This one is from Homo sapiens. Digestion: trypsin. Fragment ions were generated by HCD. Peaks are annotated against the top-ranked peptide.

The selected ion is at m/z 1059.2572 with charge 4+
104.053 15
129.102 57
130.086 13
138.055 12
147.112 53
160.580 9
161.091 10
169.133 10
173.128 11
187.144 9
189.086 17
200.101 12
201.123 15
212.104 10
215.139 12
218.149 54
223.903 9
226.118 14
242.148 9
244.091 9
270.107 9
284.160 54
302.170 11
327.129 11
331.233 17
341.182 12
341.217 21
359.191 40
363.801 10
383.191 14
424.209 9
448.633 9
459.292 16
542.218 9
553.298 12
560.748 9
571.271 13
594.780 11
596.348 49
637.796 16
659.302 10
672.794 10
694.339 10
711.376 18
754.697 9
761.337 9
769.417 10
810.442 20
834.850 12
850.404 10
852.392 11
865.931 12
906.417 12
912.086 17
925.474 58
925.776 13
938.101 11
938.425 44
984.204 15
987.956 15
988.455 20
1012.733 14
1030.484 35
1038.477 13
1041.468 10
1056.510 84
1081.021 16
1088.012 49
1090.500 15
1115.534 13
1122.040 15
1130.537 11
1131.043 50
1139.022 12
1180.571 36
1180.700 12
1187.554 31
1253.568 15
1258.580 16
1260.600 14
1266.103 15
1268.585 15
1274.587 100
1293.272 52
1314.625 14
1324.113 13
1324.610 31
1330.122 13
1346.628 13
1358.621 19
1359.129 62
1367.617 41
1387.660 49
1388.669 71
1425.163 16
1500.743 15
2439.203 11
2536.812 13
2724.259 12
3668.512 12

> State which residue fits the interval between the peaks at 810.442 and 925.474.
Gap of 115.032 observed, consistent with residue mass 115.027 for aspartate (D).

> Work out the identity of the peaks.
immonium M	104.053
y1-H2O	129.102
y1-NH3	130.086
y1	147.112
a2	161.091
int TI-CO	187.144
b2	189.086
y2-NH3	201.123
int TI	215.139
y2	218.149
int QI	242.148
int DGA	244.091
int GPN[+0.9840]	270.107
b3-H2O	284.160
b3	302.170
int GPN[+0.9840]G	327.129
y3	331.233
b4-H2O	341.182
b4	359.191
int LGPN[+0.9840]	383.191
y4	459.292
b6	571.271
y5	596.348
y11^2	637.796
y12^2	694.339
y6	711.376
y7	810.442
b16^2	852.392
b27^3	912.086
y8	925.474
b18^2	938.425
b19^2	987.956
b19^2 M+1	988.455
y19^2	1030.484
b20^2	1038.477
y9	1056.510
b21^2	1088.012
b11	1115.534
y21-NH3^2	1122.040
y21^2	1130.537
y10	1187.554
y24^2	1266.103
y11	1274.587
y25-H2O^2	1314.625
b27-H2O^2	1358.621
b27-NH3^2	1359.129
b27^2	1367.617
y12	1387.660
y12 M+1	1388.669
y13	1500.743

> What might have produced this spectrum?
TSLGPN[+0.9840]GLDKMMVDKDGDVTVTNDGATILSMMDVDHQIAK (secure)

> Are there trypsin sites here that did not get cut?
Missed cleavages: 2; C-terminal to K10 and K15.